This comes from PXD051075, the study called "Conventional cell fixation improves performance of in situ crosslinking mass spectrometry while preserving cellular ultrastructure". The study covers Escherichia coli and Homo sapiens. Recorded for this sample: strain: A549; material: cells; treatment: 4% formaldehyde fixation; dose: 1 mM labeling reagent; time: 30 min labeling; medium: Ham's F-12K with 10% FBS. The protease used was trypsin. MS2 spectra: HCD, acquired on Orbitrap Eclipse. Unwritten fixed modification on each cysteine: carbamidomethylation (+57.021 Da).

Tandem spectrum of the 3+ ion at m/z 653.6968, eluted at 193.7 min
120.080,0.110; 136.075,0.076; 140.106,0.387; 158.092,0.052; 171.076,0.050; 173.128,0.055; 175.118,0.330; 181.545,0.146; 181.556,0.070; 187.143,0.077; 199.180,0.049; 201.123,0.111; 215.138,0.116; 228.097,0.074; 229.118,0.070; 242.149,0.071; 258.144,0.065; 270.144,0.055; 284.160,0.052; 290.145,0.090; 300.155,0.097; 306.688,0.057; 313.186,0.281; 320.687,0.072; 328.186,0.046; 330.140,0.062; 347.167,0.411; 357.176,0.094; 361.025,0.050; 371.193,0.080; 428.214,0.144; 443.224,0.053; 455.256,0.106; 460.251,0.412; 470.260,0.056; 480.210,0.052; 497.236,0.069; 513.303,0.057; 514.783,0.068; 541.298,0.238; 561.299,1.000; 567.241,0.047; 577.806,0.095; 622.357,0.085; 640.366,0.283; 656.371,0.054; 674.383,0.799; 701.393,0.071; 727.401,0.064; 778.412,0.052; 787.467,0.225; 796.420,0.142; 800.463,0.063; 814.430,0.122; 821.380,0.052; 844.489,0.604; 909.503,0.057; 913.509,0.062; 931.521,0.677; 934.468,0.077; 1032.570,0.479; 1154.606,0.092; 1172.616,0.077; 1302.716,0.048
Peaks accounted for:
ion	m/z
y1-17	158.092
internal SL-28	173.128
y1	175.118
internal LT-28	187.143
internal SL	201.123
internal LT	215.138
internal DL	229.118
internal GK[Propionyl]	242.149
internal SGL	258.144
y2	290.145
internal K[Propionyl]D	300.155
b3	313.186
b6^2+	320.687
internal DLV	328.186
y3-17	330.140
y3	347.167
internal GK[Propionyl]D	357.176
b4	428.214
y4-17	443.224
b9-18^2+	455.256
y4	460.251
internal GK[Propionyl]DL	470.260
a5	513.303
b10^2+	514.783
b5	541.298
y5	561.299
b12-18^2+	577.806
b6-18	622.357
b6	640.366
y6-18	656.371
y6	674.383
b7	727.401
y7	787.467
b8-18	796.420
b8	814.430
y8	844.489
b9-18	909.503
y9-18	913.509
y9	931.521
y10	1032.570
b12-18	1154.606
b12	1172.616
Best candidate: AGK[Propionyl]DLVSSLTSGLLTIGDR (0.90)
Elemental formula: C84H147N23O30
Calculated mass: 1958.0684 Da
Error: +0.1 ppm
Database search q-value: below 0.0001
Protein: ATP-citrate synthase (ACLY, P53396)
Residues: 916-934
Observed mass: 1958.069 Da